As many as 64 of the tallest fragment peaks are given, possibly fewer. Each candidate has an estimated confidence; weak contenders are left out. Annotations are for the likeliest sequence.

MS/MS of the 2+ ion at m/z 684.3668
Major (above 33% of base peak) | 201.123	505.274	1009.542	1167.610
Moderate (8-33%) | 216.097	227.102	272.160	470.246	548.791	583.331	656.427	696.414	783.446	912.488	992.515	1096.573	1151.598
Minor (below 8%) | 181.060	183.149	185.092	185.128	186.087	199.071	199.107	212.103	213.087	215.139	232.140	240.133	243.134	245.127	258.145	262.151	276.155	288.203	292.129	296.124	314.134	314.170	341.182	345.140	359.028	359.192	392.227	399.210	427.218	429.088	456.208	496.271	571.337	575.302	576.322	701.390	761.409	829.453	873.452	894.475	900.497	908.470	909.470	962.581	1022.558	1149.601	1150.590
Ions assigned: 185.092 [int. SP]; 185.128 [int. IA]; 199.107 [int. PE-CO]; 201.123 [b2]; 227.102 [int. PE]; 245.127 [y2-NH3]; 262.151 [y2]; 272.160 [b3]; 296.124 [int. SPE-H2O]; 314.134 [int. SPE]; 341.182 [b4-H2O]; 359.192 [b4]; 392.227 [y7++]; 399.210 [y3]; 427.218 [int. PESI]; 470.246 [y4]; 496.271 [y9-H2O++]; 505.274 [y9++]; 548.791 [y10++]; 575.302 [y11-H2O++]; 583.331 [y5]; 696.414 [y6]; 783.446 [y7]; 894.475 [y8-H2O]; 912.488 [y8]; 992.515 [y9-NH3]; 1009.542 [y9]; 1096.573 [y10]; 1149.601 [y11-H2O]; 1150.590 [y11-NH3]; 1167.610 [y11]
Candidates:
1. SIASPESILAHSR 0.99
PTMs: none; Calculated monoisotopic mass: 1366.7205 Da; Intensity explained: 74%; Bonds covered: 10 of 12; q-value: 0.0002; Source protein: DNA-directed RNA polymerase subunit beta' (rpoC, Q8KG14); Stretches of unproven order: S1-I2, S12-R13

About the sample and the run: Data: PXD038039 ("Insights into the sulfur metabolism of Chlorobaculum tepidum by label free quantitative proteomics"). Source species: Chlorobaculum tepidum TLS. Sample conditions: material: whole cell lysate; time: 20 hours post incubation. Enzyme: trypsin. Spectra were acquired by HCD fragmentation.